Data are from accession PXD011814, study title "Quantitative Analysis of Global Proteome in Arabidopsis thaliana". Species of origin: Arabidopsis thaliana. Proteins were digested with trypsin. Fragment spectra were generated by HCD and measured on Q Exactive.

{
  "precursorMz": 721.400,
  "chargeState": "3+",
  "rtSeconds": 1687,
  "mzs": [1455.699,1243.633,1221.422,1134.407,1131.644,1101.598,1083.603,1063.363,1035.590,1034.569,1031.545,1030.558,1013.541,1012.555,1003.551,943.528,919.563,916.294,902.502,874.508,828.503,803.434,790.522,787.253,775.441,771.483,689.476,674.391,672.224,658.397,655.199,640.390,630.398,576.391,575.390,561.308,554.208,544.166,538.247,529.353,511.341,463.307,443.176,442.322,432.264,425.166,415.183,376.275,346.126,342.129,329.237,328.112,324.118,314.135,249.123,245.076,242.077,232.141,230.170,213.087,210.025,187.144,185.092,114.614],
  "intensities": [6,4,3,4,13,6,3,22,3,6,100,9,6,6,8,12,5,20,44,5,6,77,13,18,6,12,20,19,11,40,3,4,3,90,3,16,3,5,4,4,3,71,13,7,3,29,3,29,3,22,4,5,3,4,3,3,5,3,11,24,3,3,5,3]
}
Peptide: [TMT6plex]-TTELEVEPDETILSK[TMT6plex], probability 99%
Modifications: a TMT 6/10/11-plex tag on the N-terminus and a TMT 6/10/11-plex tag on K15; Elemental formula: C89[13C]8H162N18[15N]2O34; Calculated monoisotopic mass: 2161.1771 Da; Matched intensity: 69%; Bond coverage: 12 of 14; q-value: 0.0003; Residues whose order the peaks leave open: T1-T2, P8-D9
Peak assignments: y1 = 376.28, y2 = 463.31, y3 = 576.39, y4 = 689.48, y5 = 790.52, y6 = 919.56, y8 = 1131.64, b2 = 432.26, b3 = 561.31, b4 = 674.39, b5 = 803.43, b6 = 902.50, b7 = 1031.55, b9 = 1243.63, b7-H2O = 1013.54, b11-H2O = 1455.70, a5 = 775.44, a6 = 874.51, a7 = 1003.55, internal PD-CO = 185.09, internal PD = 213.09, internal DE = 245.08, internal EPD-H2O = 324.12, internal DET-H2O = 328.11, internal EPD = 342.13, internal DET = 346.13, internal PDET = 443.18, cleaved tag = 230.17